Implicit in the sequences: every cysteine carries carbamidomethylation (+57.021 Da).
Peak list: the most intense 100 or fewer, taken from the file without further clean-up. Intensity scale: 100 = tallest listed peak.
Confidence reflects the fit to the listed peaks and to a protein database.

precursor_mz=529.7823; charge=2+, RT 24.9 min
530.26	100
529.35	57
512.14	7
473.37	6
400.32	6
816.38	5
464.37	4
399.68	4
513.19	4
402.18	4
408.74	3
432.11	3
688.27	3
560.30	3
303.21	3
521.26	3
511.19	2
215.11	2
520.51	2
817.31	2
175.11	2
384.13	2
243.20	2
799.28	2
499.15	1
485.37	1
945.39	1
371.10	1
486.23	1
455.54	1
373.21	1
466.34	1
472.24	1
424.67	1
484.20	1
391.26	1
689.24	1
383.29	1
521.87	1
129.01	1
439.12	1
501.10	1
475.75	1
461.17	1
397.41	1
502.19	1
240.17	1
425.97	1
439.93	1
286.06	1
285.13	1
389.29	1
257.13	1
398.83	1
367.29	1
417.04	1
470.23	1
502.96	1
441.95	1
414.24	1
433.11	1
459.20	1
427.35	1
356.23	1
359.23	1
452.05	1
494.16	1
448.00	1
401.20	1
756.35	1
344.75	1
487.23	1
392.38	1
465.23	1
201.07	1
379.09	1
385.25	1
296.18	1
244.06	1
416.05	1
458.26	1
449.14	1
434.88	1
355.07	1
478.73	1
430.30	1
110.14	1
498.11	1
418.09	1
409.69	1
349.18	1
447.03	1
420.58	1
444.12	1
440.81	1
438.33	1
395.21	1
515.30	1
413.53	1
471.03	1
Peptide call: IEQQKEQR
Probability: 0.99
Modified residues: none | Calculated monoisotopic mass: 1057.5516 Da | Precursor mass error: -1.5 ppm | Intensity explained: 15%
Peak assignments:
175.11 y1+
303.21 y2+
432.11 y3+
560.30 y4+
688.27 y5+
344.75 y5++
816.38 y6+
408.74 y6++
945.39 y7+
473.37 y7++
243.20 b2+
371.10 b3+
499.15 b4+
756.35 b6+
285.13 y2-H2O+
215.11 a2+
433.11 y3+ isotope
689.24 y5+ isotope
817.31 y6+ isotope

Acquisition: The sample material stems from Mus musculus. Sample conditions: material: foetal testis; time: embryonic day 16.5; genotype: Spocd1 HA-tagged (Spocd1HA/+); treatment: benzonase; extract: anti-HA immunoprecipitation. The proteins were cleaved with trypsin. Spectra from Orbitrap Fusion Lumos, fragmentation method HCD. Low-resolution MS/MS; allow 0.5 m/z on fragment masses.